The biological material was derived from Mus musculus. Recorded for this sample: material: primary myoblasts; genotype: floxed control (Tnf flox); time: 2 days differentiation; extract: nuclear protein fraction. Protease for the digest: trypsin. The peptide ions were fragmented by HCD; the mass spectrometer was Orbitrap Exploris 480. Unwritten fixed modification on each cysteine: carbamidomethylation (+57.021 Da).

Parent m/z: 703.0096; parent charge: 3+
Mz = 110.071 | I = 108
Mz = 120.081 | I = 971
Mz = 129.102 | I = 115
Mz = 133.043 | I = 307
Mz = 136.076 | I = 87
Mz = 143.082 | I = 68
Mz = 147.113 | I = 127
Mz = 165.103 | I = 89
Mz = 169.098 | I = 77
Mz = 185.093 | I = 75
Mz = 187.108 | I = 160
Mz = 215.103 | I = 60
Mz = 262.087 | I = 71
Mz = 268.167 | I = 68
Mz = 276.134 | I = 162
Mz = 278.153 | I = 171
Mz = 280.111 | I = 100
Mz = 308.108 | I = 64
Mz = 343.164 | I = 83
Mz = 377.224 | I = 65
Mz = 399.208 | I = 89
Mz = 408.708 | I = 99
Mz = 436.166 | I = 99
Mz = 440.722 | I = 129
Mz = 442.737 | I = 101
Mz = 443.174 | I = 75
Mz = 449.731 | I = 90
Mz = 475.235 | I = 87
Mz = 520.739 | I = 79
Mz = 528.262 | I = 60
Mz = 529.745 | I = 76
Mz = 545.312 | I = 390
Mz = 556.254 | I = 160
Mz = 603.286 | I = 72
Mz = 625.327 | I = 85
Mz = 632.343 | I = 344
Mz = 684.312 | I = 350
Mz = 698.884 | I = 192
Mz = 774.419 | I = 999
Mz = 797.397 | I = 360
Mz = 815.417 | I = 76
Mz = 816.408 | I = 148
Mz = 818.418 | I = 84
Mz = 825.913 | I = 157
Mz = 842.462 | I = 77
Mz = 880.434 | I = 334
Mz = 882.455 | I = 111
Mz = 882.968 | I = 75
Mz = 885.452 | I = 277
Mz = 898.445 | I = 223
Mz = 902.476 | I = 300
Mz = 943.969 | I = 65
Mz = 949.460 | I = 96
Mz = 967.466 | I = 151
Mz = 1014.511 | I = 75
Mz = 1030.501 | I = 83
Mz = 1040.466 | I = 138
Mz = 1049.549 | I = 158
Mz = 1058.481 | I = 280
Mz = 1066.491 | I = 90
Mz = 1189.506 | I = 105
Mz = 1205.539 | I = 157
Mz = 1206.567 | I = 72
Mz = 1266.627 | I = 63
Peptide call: SSMHLQLTCFQAASPAVMK
Confidence: 0.99
Chemical formula: C90H147N25O27S3
Intensity explained: 76%
Bond coverage: 13 of 18
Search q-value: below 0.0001
Source protein: Exocyst complex component 2 (Exoc2, Q9D4H1)
Protein positions: 905-923
Ion assignments: 110.071: imm. H | 120.081: imm. F | 129.102: y1-H2O | 133.043: imm. C(cam) | 143.082: int AA | 147.113: y1 | 169.098: int PA | 185.093: int SP | 262.087: int TC | 268.167: int PAV | 276.134: int FQ | 278.153: y2 | 280.111: int CF-CO | 308.108: int CF | 377.224: y3 | 399.208: b7(2+) | 436.166: int CFQ | 440.722: b8-H2O(2+) | 442.737: y9-H2O(2+) | 443.174: b4 | 449.731: b8(2+) | 520.739: b9-H2O(2+) | 528.262: a5 | 529.745: b9(2+) | 545.312: y5 | 556.254: b5 | 603.286: b10(2+) | 632.343: y6 | 684.312: b6 | 774.419: y8 | 797.397: b7 | 880.434: b8-H2O | 885.452: y9-NH3 | 898.445: b8 | 902.476: y9 | 1040.466: b9-H2O | 1049.549: y10 | 1058.481: b9 | 1205.539: b10